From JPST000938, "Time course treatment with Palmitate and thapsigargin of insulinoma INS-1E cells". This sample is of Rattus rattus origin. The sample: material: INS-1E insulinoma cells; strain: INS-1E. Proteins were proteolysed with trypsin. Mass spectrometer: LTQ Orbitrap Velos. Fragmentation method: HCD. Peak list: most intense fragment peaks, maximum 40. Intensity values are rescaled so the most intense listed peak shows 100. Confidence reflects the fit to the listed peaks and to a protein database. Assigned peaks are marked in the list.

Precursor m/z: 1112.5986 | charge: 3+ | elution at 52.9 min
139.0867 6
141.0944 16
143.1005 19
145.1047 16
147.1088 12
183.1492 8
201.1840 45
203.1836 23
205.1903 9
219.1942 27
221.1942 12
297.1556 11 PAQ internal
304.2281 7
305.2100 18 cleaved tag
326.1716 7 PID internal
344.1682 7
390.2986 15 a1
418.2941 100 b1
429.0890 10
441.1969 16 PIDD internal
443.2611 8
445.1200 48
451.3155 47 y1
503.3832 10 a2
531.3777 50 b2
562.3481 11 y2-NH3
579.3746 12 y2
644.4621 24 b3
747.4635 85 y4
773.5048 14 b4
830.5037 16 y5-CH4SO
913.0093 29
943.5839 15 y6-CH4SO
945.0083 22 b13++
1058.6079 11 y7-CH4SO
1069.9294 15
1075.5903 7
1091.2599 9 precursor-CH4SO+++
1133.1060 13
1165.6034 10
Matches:
1) [iTRAQ8plex]-LLIEM[Oxidation]EQRLEQGQPIDDLM[Oxidation]PAQK[iTRAQ8plex]: 90%
PTMs: an iTRAQ 8-plex tag on the N-terminus, oxidation on M5, oxidation on M19 and an iTRAQ 8-plex tag on K23
Error: +0.4 ppm
From protein: Creatine kinase B-type (Ckb, P07335)
Location: 359-381
Stretches of unproven order: M5-Q13, P14-M19, P20-A21